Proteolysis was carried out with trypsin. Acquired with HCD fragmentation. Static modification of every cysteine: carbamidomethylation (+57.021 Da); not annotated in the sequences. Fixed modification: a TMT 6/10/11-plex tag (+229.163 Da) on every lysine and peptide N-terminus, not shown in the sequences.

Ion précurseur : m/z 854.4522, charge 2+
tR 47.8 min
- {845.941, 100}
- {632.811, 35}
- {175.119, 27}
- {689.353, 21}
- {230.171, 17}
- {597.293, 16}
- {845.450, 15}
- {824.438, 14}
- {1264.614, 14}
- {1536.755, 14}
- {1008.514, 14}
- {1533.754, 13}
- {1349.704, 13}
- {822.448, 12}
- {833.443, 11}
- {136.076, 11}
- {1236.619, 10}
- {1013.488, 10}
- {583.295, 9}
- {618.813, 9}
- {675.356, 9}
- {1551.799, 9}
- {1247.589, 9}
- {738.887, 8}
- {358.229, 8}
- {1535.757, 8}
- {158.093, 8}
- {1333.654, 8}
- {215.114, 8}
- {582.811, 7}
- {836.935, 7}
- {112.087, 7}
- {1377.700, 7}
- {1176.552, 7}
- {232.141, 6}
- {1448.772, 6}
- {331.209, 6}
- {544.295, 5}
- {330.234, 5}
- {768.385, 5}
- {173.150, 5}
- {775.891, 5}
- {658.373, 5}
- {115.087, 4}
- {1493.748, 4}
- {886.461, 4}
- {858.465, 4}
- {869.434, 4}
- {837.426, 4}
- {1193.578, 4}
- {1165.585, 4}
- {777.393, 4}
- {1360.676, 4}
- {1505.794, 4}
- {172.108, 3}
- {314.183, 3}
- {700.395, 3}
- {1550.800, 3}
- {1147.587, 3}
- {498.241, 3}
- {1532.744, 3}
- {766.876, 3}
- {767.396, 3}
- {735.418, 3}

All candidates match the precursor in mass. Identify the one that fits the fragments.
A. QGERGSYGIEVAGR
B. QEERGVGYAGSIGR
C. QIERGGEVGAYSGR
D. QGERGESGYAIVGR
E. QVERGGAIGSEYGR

D, sequence QGERGESGYAIVGR.

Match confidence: 99%
Assigned peaks: 175.119 (y1); 232.141 (y2); 331.209 (y3); 735.418 (y7); 822.448 (y8); 1008.514 (y10); 582.811 (y11^2+); 358.229 (b1); 544.295 (b3); 700.395 (b4); 886.461 (b6); 1193.578 (b9); 597.293 (b9^2+); 1264.614 (b10); 632.811 (b10^2+); 1377.700 (b11); 689.353 (b11^2+); 738.887 (b12^2+); 767.396 (b13^2+); 158.093 (y1-NH3); 215.114 (y2-NH3); 314.183 (y3-NH3); 1147.587 (y11-NH3); 1333.654 (y13-NH3); 869.434 (b6-NH3); 1013.488 (b8-NH3); 1176.552 (b9-NH3); 1247.589 (b10-NH3); 1360.676 (b11-NH3); 330.234 (a1); 858.465 (a6); 1165.585 (a9); 1236.619 (a10); 1349.704 (a11); 845.450 (parent-H2O^2+); 845.941 (parent-NH3^2+); 112.087 (imm(R-NH3)); 136.076 (imm(Y)); 230.171 (whole tag)